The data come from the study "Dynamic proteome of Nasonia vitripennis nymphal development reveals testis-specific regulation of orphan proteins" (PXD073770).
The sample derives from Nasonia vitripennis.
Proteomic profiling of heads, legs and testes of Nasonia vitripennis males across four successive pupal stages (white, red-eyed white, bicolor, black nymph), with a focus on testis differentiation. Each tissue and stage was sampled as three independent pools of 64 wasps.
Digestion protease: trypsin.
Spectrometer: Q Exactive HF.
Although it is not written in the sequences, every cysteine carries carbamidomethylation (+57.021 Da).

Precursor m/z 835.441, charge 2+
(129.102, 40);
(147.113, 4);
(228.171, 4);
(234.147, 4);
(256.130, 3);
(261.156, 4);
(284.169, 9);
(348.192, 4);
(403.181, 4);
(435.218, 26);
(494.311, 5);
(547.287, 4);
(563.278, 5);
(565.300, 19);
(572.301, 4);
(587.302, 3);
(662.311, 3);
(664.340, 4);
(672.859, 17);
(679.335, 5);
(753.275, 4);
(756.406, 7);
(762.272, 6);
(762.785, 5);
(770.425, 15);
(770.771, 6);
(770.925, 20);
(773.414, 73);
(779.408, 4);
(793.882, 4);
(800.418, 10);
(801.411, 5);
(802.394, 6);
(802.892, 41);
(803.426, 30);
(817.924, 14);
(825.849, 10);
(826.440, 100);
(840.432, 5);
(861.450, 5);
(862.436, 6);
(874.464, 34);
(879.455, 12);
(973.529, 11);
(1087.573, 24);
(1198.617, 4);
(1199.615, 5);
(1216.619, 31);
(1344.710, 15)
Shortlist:
* EPVKENVTPLQSSNK (confidence 99%)
Calculated monoisotopic mass: 1668.8683 Da
Share of listed intensity explained: 66%
Cleavages seen: 12 of 14
Precursor neutral mass: 1668.867 Da
Fragment matches:
m/z 147.11: y1 +K
m/z 261.16: y2 +N
m/z 348.19: y3 +S
m/z 435.22: y4 +S
m/z 563.28: y5 +Q
m/z 773.41: y7 +PL
m/z 874.46: y8 +T
m/z 973.53: y9 +V
m/z 1087.57: y10 +N
m/z 1216.62: y11 +E
m/z 1344.71: y12 +K
m/z 672.86: y12^2+
m/z 770.93: y14^2+ +PV
m/z 129.10: y1-18
m/z 664.34: y12-17^2+
m/z 565.30: b5-18
m/z 679.34: b6-18
m/z 879.46: b8-18
m/z 826.44: prec-18^2+
m/z 228.17: VK internal